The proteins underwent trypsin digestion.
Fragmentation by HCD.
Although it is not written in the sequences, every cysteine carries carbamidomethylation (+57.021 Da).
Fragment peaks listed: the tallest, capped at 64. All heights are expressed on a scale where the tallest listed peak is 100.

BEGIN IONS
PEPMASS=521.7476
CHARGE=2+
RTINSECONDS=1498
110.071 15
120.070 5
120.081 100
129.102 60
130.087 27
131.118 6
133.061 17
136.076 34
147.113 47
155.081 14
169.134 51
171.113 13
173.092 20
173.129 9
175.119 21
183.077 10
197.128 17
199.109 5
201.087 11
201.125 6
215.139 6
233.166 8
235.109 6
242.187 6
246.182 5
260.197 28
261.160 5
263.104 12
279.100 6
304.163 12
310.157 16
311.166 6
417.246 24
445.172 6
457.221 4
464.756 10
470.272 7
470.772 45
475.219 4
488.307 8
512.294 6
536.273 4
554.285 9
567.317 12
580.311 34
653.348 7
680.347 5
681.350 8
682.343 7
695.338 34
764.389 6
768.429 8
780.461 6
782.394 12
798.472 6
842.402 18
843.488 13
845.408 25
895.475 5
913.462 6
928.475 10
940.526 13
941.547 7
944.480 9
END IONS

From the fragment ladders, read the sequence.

The precursor's neutral mass is 1041.481 Da, given m/z 521.7476 and charge 2+.

y-ion ladder, read starting at the C-terminus, from H2O plus a proton (19.018):
y1 175.119: +156.101 = R
y2 304.163: +129.044 = E
y3 417.246: +113.083 = L/I
y4 580.311: +163.065 = Y
y5 695.338: +115.027 = D
y6 842.402: +147.064 = F
Remainder from the last y ion to MH+: 200.09 = possibly A + E (order not shown)

Together the steps give [200.09 Da]FDYLER, with each open stretch written as its mass. L = Leu or Ile.

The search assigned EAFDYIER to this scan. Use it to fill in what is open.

200.09 Da is EA, whose residues add up to 200.080.
Peptide mass: 1041.477 Da (calculated).

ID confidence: very high
Interpreted peaks:
| m/z | ion |
|---|---|
| 175.119 | y1+ |
| 304.163 | y2+ |
| 417.246 | y3+ |
| 580.311 | y4+ |
| 695.338 | y5+ |
| 842.402 | y6+ |
| 457.221 | y7++ |
| 201.087 | b2+ |
| 183.077 | b2-H2O+ |
| 445.172 | b4-H2O+ |
| 173.092 | a2+ |
| 120.081 | imm(F) |
| 136.076 | imm(Y) |